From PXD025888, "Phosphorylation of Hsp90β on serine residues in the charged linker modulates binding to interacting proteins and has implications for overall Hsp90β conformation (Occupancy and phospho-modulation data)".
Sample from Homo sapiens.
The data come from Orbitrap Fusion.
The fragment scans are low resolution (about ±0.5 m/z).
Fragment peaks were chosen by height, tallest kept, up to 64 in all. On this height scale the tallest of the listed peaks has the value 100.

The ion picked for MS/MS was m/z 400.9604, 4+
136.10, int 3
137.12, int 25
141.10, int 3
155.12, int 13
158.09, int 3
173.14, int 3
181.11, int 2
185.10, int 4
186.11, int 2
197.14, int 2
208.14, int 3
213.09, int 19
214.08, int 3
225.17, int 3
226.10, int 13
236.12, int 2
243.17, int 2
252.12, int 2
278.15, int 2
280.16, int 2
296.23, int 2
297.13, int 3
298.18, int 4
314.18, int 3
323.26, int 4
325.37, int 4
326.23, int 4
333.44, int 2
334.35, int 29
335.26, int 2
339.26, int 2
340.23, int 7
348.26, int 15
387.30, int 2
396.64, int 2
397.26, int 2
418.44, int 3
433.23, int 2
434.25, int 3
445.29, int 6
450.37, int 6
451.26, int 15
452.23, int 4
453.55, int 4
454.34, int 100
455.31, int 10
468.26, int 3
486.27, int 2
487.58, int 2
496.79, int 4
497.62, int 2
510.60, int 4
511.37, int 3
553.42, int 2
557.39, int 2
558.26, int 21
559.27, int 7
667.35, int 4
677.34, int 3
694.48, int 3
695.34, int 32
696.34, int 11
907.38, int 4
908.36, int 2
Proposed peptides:
1. FR[+10.0083]EDHPDLIQNAK[+8.0142] 99%
Mods: a heavy SILAC label on R2 and a heavy SILAC label on K13; Formula: C57[13C]12H107N15[15N]6O22; From protein: Nucleolar transcription factor 1 (UBTF, P17480); Residues: 179-191; Species: Homo sapiens; Observed mass: 1599.812 Da
Fragment annotation:
- 137.12: y1-H2O+
- 155.12: y1+
- 208.14: y2-H2O+
- 213.09: b3-H2O++
- 226.10: y2+
- 296.23: b2-H2O+
- 297.13: b2-NH3+
- 314.18: b2+
- 340.23: y3+
- 451.26: y4-NH3+
- 452.23: y4-NH3+ isotope
- 468.26: y4+
- 558.26: b4+
- 559.27: b4+ isotope
- 667.35: a5+
- 694.48: y6+
- 695.34: b5+
- 696.34: b5+ isotope
- 907.38: b7+
- 908.36: b7+ isotope